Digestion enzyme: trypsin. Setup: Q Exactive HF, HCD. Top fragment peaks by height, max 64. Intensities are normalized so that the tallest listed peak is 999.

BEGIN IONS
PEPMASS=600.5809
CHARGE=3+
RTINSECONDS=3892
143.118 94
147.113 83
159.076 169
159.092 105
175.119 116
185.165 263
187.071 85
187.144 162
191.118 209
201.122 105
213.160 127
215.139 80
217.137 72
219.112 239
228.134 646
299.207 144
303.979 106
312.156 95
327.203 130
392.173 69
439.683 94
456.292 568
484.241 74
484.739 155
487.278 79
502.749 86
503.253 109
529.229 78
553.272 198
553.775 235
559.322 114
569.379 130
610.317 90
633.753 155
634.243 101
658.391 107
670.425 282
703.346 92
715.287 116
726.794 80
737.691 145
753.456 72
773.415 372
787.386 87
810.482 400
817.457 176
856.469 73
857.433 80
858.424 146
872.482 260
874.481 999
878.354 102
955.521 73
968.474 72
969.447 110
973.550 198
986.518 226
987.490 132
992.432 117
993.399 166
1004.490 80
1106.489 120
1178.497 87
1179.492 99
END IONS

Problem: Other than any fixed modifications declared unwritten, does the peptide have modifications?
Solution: Yes, carbamidomethylation on C5 and carbamidomethylation on C13.

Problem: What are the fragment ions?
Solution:
| m/z | ion |
|---|---|
| 175.119 | y1 +R |
| 392.173 | y3 +GC(cam) |
| 529.229 | y4 +H |
| 715.287 | y6 +GE |
| 878.354 | y7 +Y |
| 439.683 | y7++ |
| 993.399 | y8 +D |
| 633.753 | y10++ +C(cam)L |
| 726.794 | y11++ +W |
| 219.112 | b2 +FA |
| 191.118 | a2 |
| 159.092 | W immonium |

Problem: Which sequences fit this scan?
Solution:
#1 FAEWC(cam)LDYGEHGC(cam)R: 0.99
Probably co-isolated: ESIVDVEGVVR (2+), giving y5 559.322, y6 658.391, y7 773.415, y8 872.482